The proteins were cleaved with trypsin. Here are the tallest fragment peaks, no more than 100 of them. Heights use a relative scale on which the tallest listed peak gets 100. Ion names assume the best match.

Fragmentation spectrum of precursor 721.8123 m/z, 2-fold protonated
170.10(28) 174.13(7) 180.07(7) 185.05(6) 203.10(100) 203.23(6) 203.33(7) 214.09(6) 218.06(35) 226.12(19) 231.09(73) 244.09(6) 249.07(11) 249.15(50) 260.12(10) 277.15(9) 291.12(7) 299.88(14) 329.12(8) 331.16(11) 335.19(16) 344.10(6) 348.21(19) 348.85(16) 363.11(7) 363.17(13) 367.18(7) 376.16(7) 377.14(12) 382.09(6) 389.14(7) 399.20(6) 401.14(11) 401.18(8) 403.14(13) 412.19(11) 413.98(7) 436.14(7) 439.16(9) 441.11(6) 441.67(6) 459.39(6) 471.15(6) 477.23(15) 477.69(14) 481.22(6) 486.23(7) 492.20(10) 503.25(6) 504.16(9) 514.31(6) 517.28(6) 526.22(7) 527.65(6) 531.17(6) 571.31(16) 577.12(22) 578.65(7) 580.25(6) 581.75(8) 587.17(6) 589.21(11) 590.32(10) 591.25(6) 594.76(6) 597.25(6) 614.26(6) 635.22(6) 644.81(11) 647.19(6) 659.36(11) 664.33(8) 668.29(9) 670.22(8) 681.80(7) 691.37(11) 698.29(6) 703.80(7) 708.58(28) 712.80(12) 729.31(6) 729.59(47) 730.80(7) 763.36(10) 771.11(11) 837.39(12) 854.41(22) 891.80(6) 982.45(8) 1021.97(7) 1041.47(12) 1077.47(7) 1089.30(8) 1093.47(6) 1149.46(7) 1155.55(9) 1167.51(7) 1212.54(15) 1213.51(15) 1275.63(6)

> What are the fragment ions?
  363.17 y3
  477.23 y4
  590.32 y5
  691.37 y6
  854.41 y7
  1155.55 y10
  1212.54 y11
  231.09 b2
  403.14 b4
  589.21 b6
  1167.51 b11
  837.39 y7-NH3
  1149.46 b11-H2O
  203.10 a2
  260.12 a3
  712.80 precursor-H2O²⁺

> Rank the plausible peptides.
TEGDGEYTLNSEK (firm, 99%)